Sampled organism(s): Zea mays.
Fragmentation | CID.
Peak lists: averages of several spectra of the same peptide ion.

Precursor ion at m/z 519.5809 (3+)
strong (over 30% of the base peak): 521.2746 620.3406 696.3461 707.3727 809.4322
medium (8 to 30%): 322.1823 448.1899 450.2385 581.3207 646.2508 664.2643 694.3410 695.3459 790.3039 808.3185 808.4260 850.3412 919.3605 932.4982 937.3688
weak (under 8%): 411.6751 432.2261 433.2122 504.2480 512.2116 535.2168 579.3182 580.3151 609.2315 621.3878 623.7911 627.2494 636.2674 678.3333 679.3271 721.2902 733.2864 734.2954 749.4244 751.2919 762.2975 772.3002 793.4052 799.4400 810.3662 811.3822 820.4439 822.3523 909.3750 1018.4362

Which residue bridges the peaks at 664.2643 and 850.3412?
The spacing of 186.0769 matches tryptophan (W), whose residue mass is 186.0793.

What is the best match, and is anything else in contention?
{"YFHSEWSVAQFR": "99%"}

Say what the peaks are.
322.1823 y2 +FR; 450.2385 y3 +Q; 521.2746 y4 +A; 620.3406 y5 +V; 707.3727 y6 +S; 623.7911 y10^2; 448.1899 b3 +YFH; 535.2168 b4 +S; 664.2643 b5 +E; 850.3412 b6 +W; 937.3688 b7 +S; 432.2261 y3-H2O; 433.2122 y3-NH3; 504.2480 y4-NH3; 646.2508 b5-H2O; 919.3605 b7-H2O; 636.2674 a5; 822.3523 a6; 909.3750 a7

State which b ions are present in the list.
b3, b4, b5, b6 and b7.

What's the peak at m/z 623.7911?
The peak at m/z 623.7911 is assigned to y10^2, which represents the last 10 residues (HSEWSVAQFR), charge 2+.